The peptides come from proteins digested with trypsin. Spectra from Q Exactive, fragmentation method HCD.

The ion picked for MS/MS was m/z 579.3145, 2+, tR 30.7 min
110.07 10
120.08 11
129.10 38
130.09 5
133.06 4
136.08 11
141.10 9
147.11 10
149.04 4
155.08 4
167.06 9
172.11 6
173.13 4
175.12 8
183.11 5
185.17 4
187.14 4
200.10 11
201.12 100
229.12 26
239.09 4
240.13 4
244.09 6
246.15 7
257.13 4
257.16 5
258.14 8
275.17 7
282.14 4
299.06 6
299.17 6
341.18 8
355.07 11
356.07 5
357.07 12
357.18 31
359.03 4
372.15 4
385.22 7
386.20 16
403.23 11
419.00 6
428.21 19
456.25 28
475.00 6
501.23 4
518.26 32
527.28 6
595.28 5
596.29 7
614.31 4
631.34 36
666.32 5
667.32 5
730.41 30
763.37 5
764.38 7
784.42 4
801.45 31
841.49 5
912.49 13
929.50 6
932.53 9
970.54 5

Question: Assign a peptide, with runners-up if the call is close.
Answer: {"DIQAVIDQQK": 0.99}

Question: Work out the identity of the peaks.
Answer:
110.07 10 unassigned
120.08 11 unassigned
129.10 38 y1-H2O
130.09 5 y1-NH3
133.06 4 unassigned
136.08 11 unassigned
141.10 9 unassigned
147.11 10 y1
149.04 4 unassigned
155.08 4 unassigned
167.06 9 unassigned
172.11 6 int(QA-CO)
173.13 4 unassigned
175.12 8 unassigned
183.11 5 unassigned
185.17 4 unassigned
187.14 4 unassigned
200.10 11 int(QA)
201.12 100 a2
229.12 26 b2
239.09 4 unassigned
240.13 4 unassigned
244.09 6 int(DQ)
246.15 7 unassigned
257.13 4 int(QQ)
257.16 5 y2-H2O
258.14 8 y2-NH3
275.17 7 y2
282.14 4 unassigned
299.06 6 unassigned
299.17 6 int(QAV)
341.18 8 unassigned
355.07 11 unassigned
356.07 5 unassigned
357.07 12 unassigned
357.18 31 b3
359.03 4 unassigned
372.15 4 int(DQQ)
385.22 7 y3-H2O
386.20 16 y3-NH3
403.23 11 y3
419.00 6 unassigned
428.21 19 b4
456.25 28 y8-H2O++
475.00 6 unassigned
501.23 4 y4-NH3
518.26 32 y4
527.28 6 b5
595.28 5 unassigned
596.29 7 unassigned
614.31 4 y5-NH3
631.34 36 y5
666.32 5 unassigned
667.32 5 unassigned
730.41 30 y6
763.37 5 unassigned
764.38 7 unassigned
784.42 4 y7-NH3
801.45 31 y7
841.49 5 unassigned
912.49 13 y8-NH3
929.50 6 unassigned
932.53 9 unassigned
970.54 5 unassigned